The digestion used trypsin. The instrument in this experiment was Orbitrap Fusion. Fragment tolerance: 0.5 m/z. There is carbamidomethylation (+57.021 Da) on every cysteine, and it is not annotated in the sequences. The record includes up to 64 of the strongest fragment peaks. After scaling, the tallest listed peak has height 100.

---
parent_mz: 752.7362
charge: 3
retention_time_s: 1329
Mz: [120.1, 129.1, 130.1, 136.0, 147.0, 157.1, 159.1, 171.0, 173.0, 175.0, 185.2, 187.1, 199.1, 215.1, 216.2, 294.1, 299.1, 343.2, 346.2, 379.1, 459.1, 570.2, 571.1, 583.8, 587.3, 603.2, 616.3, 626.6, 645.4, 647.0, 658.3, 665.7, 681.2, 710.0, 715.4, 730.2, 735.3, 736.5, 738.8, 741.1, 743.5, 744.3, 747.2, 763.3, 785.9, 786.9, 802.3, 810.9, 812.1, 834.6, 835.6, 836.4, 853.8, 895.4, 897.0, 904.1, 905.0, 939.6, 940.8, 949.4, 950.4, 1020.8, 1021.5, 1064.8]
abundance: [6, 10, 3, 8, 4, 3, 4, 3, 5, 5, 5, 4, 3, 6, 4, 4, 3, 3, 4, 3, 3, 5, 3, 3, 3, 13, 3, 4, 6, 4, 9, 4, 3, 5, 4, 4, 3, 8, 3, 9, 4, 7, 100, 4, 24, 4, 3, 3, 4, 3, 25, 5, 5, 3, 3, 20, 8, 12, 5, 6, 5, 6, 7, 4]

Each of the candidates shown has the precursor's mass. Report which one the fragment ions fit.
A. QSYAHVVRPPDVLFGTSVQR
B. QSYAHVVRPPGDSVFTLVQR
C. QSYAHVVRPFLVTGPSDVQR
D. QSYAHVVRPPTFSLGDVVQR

B
Matched b and y ions stand at 15 for A, 18 for B, 14 for C and 16 for D.

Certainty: 99%
Ions assigned: immonium F at 120.1, immonium Y at 136.0, y1-H2O at 157.1, y1 at 175.0, b2-NH3 at 199.1, b3 at 379.1, b5 at 587.3, y16+++ at 603.2, y5 at 616.3, y12++ or a6 at 658.3, y13++ at 736.5, y14++ at 785.9, y15++ at 835.6, y16++ at 904.1, y17++ at 939.6, y8 at 949.4